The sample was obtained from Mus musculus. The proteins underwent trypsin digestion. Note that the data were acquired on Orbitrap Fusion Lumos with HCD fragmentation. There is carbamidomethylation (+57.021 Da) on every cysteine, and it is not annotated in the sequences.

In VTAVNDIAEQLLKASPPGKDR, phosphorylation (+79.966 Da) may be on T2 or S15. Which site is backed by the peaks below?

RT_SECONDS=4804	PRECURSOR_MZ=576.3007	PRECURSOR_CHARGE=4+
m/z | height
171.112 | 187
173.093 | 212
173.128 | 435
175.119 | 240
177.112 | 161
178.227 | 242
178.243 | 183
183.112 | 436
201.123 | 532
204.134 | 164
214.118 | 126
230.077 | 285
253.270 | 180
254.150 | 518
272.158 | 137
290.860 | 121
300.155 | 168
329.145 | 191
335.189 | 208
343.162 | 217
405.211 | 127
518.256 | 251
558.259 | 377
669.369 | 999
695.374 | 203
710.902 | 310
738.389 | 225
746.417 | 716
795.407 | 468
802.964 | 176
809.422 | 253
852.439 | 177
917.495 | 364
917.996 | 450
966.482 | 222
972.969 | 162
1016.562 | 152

S15 fits b(2) at 201.123, y(9)++ at 518.256 and y(14)++ at 795.407; the alternative, T2, fails to. The site is S15, that is, VTAVNDIAEQLLKAS[+79.9663]PPGKDR.

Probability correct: 99%
Labelled peaks:
175.119,y(1) +R
669.369,y(6)
335.189,y(6)++
518.256,y(9)++ +KAS[+79.9663]
695.374,y(12)++ +QLL
795.407,y(14)++ +AE
966.482,y(17)++ +NDI
201.123,b(2) +VT
272.158,b(3) +A
738.389,y(7)-H3PO4
809.422,y(8)-H3PO4
405.211,y(8)-H3PO4++
710.902,y(13)-H3PO4++
746.417,y(14)-H3PO4++
802.964,y(15)-H3PO4++
917.495,y(17)-H3PO4++
183.112,b(2)-H2O
254.150,b(3)-H2O
173.128,a(2)
171.112,AV internal
173.093,TA internal
214.118,VN internal
230.077,ND internal
300.155,DIA internal
329.145,VND internal
343.162,NDI internal
917.996,y(17)-H3PO4++ isotope